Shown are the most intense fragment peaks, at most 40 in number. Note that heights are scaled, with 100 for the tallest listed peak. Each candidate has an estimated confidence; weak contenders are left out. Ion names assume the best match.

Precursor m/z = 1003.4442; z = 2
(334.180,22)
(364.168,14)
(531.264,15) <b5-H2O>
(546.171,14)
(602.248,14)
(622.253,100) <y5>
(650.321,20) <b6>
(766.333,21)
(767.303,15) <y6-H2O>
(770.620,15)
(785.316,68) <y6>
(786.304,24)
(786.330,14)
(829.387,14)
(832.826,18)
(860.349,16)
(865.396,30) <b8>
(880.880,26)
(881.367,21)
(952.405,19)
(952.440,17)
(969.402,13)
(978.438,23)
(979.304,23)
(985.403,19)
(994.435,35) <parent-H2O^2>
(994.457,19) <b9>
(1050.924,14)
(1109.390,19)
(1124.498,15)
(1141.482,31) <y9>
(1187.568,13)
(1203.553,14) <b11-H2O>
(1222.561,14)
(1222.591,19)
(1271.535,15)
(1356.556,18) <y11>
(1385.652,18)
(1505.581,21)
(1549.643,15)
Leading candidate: VFQSSTSQEQVYN[Deamidated]DC[Propionamide]AK 30%

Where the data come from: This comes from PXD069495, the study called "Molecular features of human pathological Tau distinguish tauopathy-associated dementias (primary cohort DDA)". Sampled organism(s): Homo sapiens. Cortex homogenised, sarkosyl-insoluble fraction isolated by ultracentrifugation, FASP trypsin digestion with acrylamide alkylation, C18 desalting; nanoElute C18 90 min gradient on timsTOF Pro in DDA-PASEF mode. The sample: material: cerebral cortex; clinical group: chronic traumatic encephalopathy; extract: sarkosyl-insoluble fraction. Cleaved with trypsin. Note that the instrument was timsTOF Pro.